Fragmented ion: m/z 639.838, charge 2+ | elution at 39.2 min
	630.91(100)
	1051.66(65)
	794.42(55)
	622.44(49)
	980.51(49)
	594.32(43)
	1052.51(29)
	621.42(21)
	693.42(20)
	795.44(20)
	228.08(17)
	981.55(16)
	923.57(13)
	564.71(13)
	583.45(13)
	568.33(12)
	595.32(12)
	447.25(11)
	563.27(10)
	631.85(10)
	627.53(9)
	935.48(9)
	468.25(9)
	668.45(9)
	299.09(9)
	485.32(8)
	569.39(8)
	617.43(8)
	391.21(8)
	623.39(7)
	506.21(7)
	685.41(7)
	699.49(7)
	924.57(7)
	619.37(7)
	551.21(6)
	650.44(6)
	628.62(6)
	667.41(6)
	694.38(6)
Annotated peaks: 447.25: y4+; 594.32: y5+ +F; 693.42: y6+ +V; 794.42: y7+ +T; 923.57: y8+ +E; 980.51: y9+ +G; 1051.66: y10+ +A; 583.45: y11++ +N; 228.08: b2+ +IN; 299.09: b3+ +A; 485.32: b5+ +GE; 685.41: b7+ +TV; 468.25: b5-NH3+; 568.33: b6-H2O+; 667.41: b7-H2O+; 630.91: parent-H2O++; 595.32: y5+ isotope; 694.38: y6+ isotope; 795.44: y7+ isotope; 924.57: y8+ isotope; 981.55: y9+ isotope; 1052.51: y10+ isotope
Ranking: {"INAGETVFNSVK": 0.99}
Elemental formula: C56H91N15O19; Calculated monoisotopic mass: 1277.6616 Da; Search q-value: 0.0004; Precursor neutral mass: 1277.661 Da; Stretches of unproven order: N9-K12

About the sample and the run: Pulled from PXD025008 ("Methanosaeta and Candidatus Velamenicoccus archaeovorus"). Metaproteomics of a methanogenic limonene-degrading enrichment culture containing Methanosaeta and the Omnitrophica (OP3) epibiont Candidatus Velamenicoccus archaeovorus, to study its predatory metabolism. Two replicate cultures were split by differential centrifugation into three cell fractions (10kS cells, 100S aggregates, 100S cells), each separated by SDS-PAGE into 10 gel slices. The sample: run type: fraction series; organism: Methanosaeta and Candidatus Velamenicoccus archaeovorus (enrichment culture); material: cells; medium: methanogenic medium with limonene as carbon source; fraction: gel slice 01. The proteins underwent trypsin digestion. Spectra from LTQ Orbitrap Velos, fragmentation method CID. Expect fragment mass errors of up to 0.5 m/z.